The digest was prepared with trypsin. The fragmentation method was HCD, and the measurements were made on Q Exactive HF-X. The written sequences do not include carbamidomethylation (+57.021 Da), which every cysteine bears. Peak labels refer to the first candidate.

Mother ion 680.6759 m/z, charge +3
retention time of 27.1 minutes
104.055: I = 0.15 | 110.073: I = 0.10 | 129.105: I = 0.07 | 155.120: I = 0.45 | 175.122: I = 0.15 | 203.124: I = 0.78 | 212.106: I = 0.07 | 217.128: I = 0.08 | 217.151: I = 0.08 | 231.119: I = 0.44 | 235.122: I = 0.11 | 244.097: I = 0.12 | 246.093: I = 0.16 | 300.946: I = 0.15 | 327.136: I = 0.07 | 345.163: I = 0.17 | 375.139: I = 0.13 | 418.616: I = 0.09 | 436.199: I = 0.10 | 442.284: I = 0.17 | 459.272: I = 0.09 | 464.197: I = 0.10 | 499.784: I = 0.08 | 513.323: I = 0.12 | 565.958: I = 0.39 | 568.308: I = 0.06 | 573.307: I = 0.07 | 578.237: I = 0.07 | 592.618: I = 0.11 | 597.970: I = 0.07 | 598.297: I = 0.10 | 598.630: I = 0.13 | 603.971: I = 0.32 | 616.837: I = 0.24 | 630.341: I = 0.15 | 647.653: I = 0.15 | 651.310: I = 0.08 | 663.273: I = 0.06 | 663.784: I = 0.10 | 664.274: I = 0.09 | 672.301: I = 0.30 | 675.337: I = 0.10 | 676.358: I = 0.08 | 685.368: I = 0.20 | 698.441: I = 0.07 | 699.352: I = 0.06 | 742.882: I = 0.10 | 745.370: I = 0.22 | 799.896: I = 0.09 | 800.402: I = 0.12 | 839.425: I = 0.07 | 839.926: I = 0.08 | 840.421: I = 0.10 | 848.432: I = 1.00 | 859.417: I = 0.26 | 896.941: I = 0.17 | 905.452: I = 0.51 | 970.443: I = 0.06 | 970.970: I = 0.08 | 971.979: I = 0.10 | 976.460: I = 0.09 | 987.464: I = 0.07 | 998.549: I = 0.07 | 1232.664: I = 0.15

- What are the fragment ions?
  175.12 (y_1), 442.28 (y_4), 513.32 (y_5), 698.44 (y_7), 998.55 (y_11), 499.78 (y_11(2+)), 568.31 (y_12(2+)), 1232.66 (y_13), 616.84 (y_13(2+)), 685.37 (y_14(2+)), 742.88 (y_15(2+)), 799.90 (y_16(2+)), 848.43 (y_17(2+)), 565.96 (y_17(3+)), 905.45 (y_18(2+)), 603.97 (y_18(3+)), 970.97 (y_19(2+)), 647.65 (y_19(3+)), 231.12 (b_2), 345.16 (b_3), 676.36 (y_14-H2O(2+)), 839.43 (y_17-H2O(2+)), 839.93 (y_17-NH3(2+)), 896.94 (y_18-NH3(2+)), 663.27 (b_13-NH3(2+)), 203.12 (a_2), 212.11 (NP internal), 235.12 (HP internal), 244.10 (GGE internal), 246.09 (MN internal), 327.14 (PND internal), 464.20 (PNDH internal), 104.06 (imm(M)), 110.07 (imm(H)), 800.40 (y_16(2+) isotope), 840.42 (y_17-NH3(2+) isotope)

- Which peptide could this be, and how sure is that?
  VMNPNDHPHGGGEGKAPIGR
Assignment confidence: 99%